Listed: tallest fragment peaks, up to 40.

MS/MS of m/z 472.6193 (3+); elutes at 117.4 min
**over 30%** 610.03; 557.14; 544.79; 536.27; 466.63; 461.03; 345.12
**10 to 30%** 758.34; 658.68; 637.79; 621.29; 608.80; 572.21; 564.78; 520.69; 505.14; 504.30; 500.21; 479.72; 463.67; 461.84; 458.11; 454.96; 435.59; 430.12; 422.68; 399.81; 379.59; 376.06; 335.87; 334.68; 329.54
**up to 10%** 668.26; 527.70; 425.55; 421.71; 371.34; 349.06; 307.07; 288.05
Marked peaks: y2 +LR at 288.05, y3 +G at 345.12, y4 +L at 458.11, y5 +N at 572.21, y7 +GE at 758.34, y7++ at 379.59, y8++ +T at 430.12, b3 +[TMT6plex]-LTI at 557.14, b6++ +TGE at 422.68, b7++ +N at 479.72, b8++ +L at 536.27, b9++ +G at 564.78, b10++ +L at 621.29, parent-H2O+++ at 466.63
Sequence: [TMT6plex]-LTITGENLGLR, 0.99
PTMs: a TMT 6/10/11-plex tag on the N-terminus
Elemental formula: C59[13C]4H111N16[15N]O19
Monoisotopic mass: 1414.8347 Da
Intensity explained: 45%
Bond coverage: 7 of 10
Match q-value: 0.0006

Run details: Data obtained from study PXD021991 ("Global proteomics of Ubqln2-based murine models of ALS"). The study covers Homo sapiens and Mus musculus. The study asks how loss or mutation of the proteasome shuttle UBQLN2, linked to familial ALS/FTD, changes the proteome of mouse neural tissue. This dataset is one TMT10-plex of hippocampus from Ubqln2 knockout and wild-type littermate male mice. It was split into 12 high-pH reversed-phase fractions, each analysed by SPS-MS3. Sample details: material: hippocampus; tmt channels: Ubqln2 knockout and wild type littermates mixed; method: TMT10-plex SPS-MS3, Orbitrap Fusion; fraction: 11. Proteolytic enzyme: trypsin. Precursor fragmentation: CID. MS2 resolution: low (0.5 m/z tolerance).